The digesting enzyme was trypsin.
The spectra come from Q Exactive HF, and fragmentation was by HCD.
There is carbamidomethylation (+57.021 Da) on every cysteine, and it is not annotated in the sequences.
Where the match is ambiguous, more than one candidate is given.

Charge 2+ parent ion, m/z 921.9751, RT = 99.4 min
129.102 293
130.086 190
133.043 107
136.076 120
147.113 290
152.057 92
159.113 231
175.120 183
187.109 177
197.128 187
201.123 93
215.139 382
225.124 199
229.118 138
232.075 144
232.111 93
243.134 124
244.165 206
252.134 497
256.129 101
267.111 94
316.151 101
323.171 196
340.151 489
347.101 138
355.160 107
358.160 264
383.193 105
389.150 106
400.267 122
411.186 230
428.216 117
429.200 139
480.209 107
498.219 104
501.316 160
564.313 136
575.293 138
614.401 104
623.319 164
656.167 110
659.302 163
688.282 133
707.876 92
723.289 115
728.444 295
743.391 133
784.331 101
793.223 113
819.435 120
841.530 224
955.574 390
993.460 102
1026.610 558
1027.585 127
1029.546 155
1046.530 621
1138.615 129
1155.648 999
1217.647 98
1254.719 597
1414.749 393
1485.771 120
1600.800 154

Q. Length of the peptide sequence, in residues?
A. Residues: 16.

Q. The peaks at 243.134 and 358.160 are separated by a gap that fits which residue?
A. Spacing 115.026 -> aspartate (D), residue mass 115.027.

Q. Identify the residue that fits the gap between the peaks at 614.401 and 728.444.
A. Spacing 114.043 -> asparagine (N), residue mass 114.043.

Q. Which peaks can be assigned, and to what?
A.
- y1-H2O, 129.102
- y1-NH3, 130.086
- immonium C(cam), 133.043
- y1, 147.113
- internal LD-CO, 201.123
- a2, 215.139
- b2-H2O, 225.124
- internal LD, 229.118
- internal AC, 232.075
- b2, 243.134
- y2, 244.165
- b3-H2O, 340.151
- internal DAC, 347.101
- b3, 358.160
- internal CVE, 389.150
- y3, 400.267
- b4-H2O, 411.186
- internal EANL, 428.216
- b4, 429.200
- y4, 501.316
- y5, 614.401
- y12(2+), 707.876
- y6, 728.444
- y13(2+), 743.391
- y7, 841.530
- y8, 955.574
- y9, 1026.610
- y10-NH3, 1138.615
- y10, 1155.648
- y11, 1254.719
- y12, 1414.749
- y13, 1485.771
- y14, 1600.800

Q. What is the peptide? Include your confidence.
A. ELDACVEANLNLTRPK
Reliability: high, 99%

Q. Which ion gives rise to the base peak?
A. m/z: 1155.648 | Ion: y10 | Description: the last 10 residues (EANLNLTRPK), charge 1+

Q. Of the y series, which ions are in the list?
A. y1, y2, y3, y4, y5, y6, y7, y8, y9, y10, y11, y12, y13 and y14.

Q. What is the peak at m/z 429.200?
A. m/z 429.200 is b4: the first 4 residues (ELDA), charge 1+.

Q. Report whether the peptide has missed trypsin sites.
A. No missed sites.